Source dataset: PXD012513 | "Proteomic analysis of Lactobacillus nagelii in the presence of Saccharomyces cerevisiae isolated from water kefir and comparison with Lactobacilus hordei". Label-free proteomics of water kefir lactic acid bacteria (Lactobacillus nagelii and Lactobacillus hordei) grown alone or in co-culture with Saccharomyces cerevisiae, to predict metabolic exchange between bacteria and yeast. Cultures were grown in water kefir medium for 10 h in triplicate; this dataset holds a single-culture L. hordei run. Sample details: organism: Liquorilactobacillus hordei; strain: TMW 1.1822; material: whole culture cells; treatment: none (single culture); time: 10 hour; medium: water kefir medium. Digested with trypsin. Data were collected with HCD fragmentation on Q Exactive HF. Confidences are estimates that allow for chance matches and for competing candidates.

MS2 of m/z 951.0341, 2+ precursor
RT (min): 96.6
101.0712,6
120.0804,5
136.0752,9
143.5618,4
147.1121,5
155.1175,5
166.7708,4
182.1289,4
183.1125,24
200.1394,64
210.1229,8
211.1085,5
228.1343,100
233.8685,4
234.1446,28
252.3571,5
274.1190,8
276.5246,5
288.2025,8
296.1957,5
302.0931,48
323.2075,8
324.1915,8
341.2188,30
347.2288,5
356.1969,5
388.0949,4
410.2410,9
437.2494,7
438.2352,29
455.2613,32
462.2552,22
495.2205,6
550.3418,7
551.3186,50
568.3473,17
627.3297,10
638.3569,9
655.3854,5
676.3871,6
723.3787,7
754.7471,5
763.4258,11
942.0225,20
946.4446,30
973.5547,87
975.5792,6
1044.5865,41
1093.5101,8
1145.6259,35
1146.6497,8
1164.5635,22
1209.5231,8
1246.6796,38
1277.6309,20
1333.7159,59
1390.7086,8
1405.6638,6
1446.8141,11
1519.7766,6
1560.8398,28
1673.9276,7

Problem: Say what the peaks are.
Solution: 147.1121 [y(1) +K]; 234.1446 [y(2) +S]; 347.2288 [y(3) +I]; 462.2552 [y(4) +D]; 676.3871 [y(6) +TI]; 763.4258 [y(7) +S]; 973.5547 [y(9) +PL]; 1044.5865 [y(10) +A]; 1145.6259 [y(11) +T]; 1246.6796 [y(12) +T]; 1333.7159 [y(13) +S]; 1446.8141 [y(14) +L]; 1560.8398 [y(15) +N]; 1673.9276 [y(16) +L]; 228.1343 [b(2) +QV]; 341.2188 [b(3) +L]; 455.2613 [b(4) +N]; 568.3473 [b(5) +L]; 655.3854 [b(6) +S]; 210.1229 [b(2)-H2O]; 211.1085 [b(2)-NH3]; 323.2075 [b(3)-H2O]; 324.1915 [b(3)-NH3]; 437.2494 [b(4)-H2O]; 438.2352 [b(4)-NH3]; 550.3418 [b(5)-H2O]; 551.3186 [b(5)-NH3]; 638.3569 [b(6)-NH3]; 101.0712 [a(1)]; 200.1394 [a(2)]; 942.0225 [precursor-H2O++]; 627.3297 [internal-PLSTID]

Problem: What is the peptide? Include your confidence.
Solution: QVLNLSTTAPLSTIDISK (confidence 0.99)

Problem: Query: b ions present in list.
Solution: b2, b3, b4, b5 and b6.

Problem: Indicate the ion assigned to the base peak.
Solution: Ion b(2) is the peak at m/z 228.1343: the first 2 residues (QV), charge 1+.

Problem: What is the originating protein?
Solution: Peptide ABC transporter substrate-binding protein (BSQ49_02080, A0A3S6QMC4, Liquorilactobacillus hordei), residues 32 to 49.

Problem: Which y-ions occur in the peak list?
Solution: y1, y2, y3, y4, y6, y7, y9, y10, y11, y12, y13, y14, y15 and y16.